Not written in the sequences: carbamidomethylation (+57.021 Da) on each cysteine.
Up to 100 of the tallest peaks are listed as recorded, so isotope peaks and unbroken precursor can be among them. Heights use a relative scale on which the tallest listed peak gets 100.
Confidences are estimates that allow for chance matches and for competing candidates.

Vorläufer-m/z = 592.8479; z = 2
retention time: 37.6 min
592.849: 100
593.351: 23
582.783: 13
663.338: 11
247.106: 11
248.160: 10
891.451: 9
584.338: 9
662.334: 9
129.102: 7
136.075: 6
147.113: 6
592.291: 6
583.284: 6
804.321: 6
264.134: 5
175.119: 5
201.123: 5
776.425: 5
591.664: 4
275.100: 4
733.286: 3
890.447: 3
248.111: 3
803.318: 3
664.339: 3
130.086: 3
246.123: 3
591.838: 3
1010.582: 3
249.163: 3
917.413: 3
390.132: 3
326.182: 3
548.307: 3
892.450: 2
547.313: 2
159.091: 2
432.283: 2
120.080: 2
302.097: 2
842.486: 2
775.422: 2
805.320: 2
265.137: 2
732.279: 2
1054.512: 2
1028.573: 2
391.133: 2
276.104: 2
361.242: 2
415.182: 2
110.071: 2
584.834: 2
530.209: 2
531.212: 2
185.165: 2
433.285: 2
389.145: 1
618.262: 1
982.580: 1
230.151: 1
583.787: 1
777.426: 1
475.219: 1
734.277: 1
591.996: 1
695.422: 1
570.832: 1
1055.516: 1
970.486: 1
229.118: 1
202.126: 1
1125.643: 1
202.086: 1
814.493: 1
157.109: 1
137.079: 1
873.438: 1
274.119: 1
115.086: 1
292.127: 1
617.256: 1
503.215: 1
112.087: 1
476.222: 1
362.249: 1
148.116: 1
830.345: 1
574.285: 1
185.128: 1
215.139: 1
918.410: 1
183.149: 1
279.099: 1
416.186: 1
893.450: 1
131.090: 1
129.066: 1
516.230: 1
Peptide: RGGPILTFPAR (prob. 90%)
Modifications: none; Chemical formula: C54H89N17O13; Theoretical neutral mass: 1183.6826 Da; Precursor mass error: -1.1 ppm; Share of listed intensity explained: 40%; Cleavages seen: 4 of 10; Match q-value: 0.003; Observed mass: 1183.681 Da; Residues the ladder does not order: G2-T7, P9-A10
Interpreted peaks: immonium R-NH3 (112.087); immonium F (120.080); y1-H2O (157.109); y1 (175.119); y3-NH3 (326.182); precursor-NH3²⁺ (584.338); precursor-NH3²⁺ 13C (584.834); precursor²⁺ (592.849); precursor²⁺ 13C (593.351); b7 (695.422); a8 (814.493); b8 (842.486); a10 (982.580); b10 (1010.582); y10 (1028.573)
Another precursor seems to contribute: QYDIDDAITK, 2+, precursor 591.29. Ions: y1 (147.113); y2 (248.160); b2 (292.127); y3 (361.242); y4 (432.283); y6 (662.334); y7 (775.422); y8 (890.447)

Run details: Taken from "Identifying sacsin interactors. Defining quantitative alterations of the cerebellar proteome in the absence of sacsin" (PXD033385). The study covers Homo sapiens and Mus musculus. Proteins were digested with trypsin. Fragmentation was carried out by HCD.